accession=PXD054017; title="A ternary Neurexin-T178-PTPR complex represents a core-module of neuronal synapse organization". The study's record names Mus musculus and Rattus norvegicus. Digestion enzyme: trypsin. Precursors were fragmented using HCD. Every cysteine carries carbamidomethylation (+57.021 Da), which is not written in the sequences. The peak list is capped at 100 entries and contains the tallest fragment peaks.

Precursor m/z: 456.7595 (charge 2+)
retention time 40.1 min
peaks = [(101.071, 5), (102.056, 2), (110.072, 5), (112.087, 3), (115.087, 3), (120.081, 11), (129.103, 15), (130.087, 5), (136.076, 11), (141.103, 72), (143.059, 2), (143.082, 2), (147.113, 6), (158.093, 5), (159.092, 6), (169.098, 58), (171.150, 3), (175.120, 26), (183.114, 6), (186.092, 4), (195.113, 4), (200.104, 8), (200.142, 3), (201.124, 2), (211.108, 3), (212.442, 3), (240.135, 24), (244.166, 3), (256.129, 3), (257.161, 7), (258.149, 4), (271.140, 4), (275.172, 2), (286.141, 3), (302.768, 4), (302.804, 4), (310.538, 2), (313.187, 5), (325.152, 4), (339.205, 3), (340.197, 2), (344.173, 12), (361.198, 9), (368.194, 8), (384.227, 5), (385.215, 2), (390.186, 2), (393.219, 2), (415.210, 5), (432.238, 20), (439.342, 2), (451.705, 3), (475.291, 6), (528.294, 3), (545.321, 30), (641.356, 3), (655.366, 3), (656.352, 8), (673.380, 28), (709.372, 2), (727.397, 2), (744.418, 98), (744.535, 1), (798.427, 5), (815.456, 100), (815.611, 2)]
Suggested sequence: PAAQLAWR
Confidence in the match: confident
Share of listed intensity explained: 79%
Bond coverage: 7 of 7
Protein's organism: Rattus norvegicus
Fragment matches:
101.071 → imm. Q
112.087 → imm. R-NH3
115.087 → internal-AA-CO
141.103 → a2
143.082 → internal-AA
158.093 → y1-NH3
159.092 → imm. W
169.098 → b2
175.120 → y1
200.104 → internal-AQ
240.135 → b3
271.140 → internal-AAQ
313.187 → internal-AQL
340.197 → a4
344.173 → y2-NH3
361.198 → y2
368.194 → b4
384.227 → internal-AAQL
415.210 → y3-NH3
432.238 → y3
528.294 → y4-NH3
545.321 → y4
656.352 → y5-NH3
673.380 → y5
727.397 → y6-NH3
744.418 → y6
798.427 → y7-NH3
815.456 → y7